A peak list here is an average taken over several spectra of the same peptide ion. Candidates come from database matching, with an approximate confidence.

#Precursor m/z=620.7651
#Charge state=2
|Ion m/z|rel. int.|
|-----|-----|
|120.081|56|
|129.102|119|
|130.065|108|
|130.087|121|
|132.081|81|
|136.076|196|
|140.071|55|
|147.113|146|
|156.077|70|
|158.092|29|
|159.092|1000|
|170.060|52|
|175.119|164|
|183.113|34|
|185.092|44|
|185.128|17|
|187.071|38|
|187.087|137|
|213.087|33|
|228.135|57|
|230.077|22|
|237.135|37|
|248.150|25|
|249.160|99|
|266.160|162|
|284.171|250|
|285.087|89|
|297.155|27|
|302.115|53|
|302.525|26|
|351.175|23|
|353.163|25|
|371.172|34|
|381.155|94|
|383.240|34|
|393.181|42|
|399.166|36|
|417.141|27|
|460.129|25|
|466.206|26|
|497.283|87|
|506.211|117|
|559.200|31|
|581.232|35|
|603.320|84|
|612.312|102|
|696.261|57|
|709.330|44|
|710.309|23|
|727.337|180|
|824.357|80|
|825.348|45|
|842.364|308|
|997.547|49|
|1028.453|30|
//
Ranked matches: {"Q[-17.0265]TWDDDNVHK": "firm, 99%"}
PTMs: cyclisation to pyroglutamate on Q1
Monoisotopic mass: 1239.5156 Da
Matched intensity: 66%
Backbone bonds with an ion: 8 of 9
Explained peaks: 147.113: y1 | 284.171: y2 | 383.240: y3 | 497.283: y4 | 612.312: y5 | 727.337: y6 | 842.364: y7 | 213.087: b2 | 399.166: b3 | 129.102: y1-H2O | 130.087: y1-NH3 | 266.160: y2-H2O | 709.330: y6-H2O | 710.309: y6-NH3 | 824.357: y7-H2O | 506.211: y8-NH3(2+) | 381.155: b3-H2O | 185.092: a2 | 371.172: a3 | 230.077: internal-DN | 237.135: internal-VH | 302.115: internal-WD | 351.175: internal-NVH | 417.141: internal-WDD | 460.129: internal-DDDN | 466.206: internal-DNVH | 159.092: imm. W | 825.348: y7-H2O isotope

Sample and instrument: Organism: Escherichia coli. Fragmentation mode: HCD.